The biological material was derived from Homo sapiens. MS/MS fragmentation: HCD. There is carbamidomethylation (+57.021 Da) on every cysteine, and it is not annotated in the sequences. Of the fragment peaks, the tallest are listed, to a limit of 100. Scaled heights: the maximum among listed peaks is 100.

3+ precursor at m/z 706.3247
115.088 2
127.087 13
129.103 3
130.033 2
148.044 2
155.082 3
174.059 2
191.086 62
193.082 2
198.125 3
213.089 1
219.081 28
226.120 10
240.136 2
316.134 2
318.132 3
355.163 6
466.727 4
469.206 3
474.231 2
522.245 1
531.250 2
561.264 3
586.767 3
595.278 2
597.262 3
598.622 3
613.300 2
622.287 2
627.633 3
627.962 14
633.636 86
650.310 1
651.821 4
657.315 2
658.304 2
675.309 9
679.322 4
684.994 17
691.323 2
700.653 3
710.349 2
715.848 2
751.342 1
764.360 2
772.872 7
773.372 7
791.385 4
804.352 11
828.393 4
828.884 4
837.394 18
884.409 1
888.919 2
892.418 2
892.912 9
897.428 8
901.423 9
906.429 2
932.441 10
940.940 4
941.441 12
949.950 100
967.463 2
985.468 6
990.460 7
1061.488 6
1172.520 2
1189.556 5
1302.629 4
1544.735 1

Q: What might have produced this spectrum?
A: M[+15.9949]APQENQLQEKENSRPDS (confidence 0.99)

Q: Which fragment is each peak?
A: 155.08 = b2-64; 191.09 = a2; 198.13 = int(PQ-28); 213.09 = int(PD); 219.08 = b2; 226.12 = int(PQ); 316.13 = b3; 318.13 = y3; 355.16 = int(PQE); 466.73 = y8^2; 469.21 = int(PQEN); 474.23 = y4; 522.25 = y9-18^2; 531.25 = y9^2; 561.26 = y5; 586.77 = y10-17^2; 595.28 = y10^2; 597.26 = int(PQENQ); 633.64 = y16^3; 651.82 = y11^2; 657.32 = b11^2; 675.31 = y6; 684.99 = parent-64^3; 700.65 = parent-17^3; 710.35 = int(PQENQL); 715.85 = y12^2; 751.34 = b7-64; 764.36 = y13-17^2; 772.87 = y13^2; 773.37 = y13^2 13C; 804.35 = y7; 828.39 = y14-18^2; 828.88 = y14-17^2; 837.39 = y14^2; 892.42 = y15-18^2; 892.91 = y15-17^2; 901.42 = y15^2; 932.44 = y8; 940.94 = y16-18^2; 941.44 = y16-17^2; 949.95 = y16^2; 985.47 = y17^2; 1061.49 = y9; 1172.52 = y10-17; 1189.56 = y10; 1302.63 = y11; 1544.74 = y13